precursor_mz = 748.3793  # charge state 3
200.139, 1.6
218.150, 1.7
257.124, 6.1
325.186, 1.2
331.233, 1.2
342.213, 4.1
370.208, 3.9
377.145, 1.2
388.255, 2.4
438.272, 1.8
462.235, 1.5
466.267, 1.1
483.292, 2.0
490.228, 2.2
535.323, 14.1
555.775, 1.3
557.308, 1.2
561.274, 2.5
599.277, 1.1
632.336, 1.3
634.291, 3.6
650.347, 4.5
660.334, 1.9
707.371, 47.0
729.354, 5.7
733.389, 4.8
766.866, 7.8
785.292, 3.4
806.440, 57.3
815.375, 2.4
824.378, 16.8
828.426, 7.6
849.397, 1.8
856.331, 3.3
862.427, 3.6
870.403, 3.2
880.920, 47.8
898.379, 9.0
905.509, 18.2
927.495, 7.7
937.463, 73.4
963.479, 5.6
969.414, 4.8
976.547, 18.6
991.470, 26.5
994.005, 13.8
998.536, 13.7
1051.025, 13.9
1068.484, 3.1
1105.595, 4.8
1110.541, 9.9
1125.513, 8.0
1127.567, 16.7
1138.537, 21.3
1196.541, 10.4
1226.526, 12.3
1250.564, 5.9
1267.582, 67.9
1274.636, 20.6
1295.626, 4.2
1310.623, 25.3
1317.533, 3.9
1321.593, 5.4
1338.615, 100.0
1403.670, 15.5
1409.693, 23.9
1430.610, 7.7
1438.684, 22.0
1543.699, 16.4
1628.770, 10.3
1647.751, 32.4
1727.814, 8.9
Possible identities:
- AANILLDEEFEAVVGDFGLAK, carrying a sodium ion in place of a proton (+21.982 Da) at an undetermined site | highly likely, 90%
Fragment annotation:
mz,ion
218.150,y2 +AK
331.233,y3 +L
388.255,y4 +G
535.323,y5 +F
650.347,y6 +D
707.371,y7 +G
806.440,y8 +V
905.509,y9 +V
976.547,y10 +A
1105.595,y11 +E
1403.670,y13 +E(na)F
766.866,y14²⁺ +E
1647.751,y15 +D
824.378,y15²⁺
880.920,y16²⁺ +L
937.463,y17²⁺ +L
994.005,y18²⁺ +I
1051.025,y19²⁺ +N
257.124,b3 +AAN
370.208,b4 +I
483.292,b5 +L
991.470,b9
1138.537,b10 +F
1267.582,b11 +E
1338.615,b12 +A
200.139,y2-H2O
632.336,y6-H2O
815.375,y15-H2O²⁺
466.267,b5-NH3
1250.564,b11-NH3
1321.593,b12-NH3
342.213,a4
963.479,a9
1110.541,a10
1310.623,a12
377.145,internal GDFG

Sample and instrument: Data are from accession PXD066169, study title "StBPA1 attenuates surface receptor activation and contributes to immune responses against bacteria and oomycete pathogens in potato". Sample source (organism): Solanum tuberosum. Sample conditions: material: recombinant protein (GST-StBPA) in vitro kinase reaction; treatment: MBP-StBAK1 kinase domain. Proteolysis: trypsin. Acquisition instrument: Q Exactive.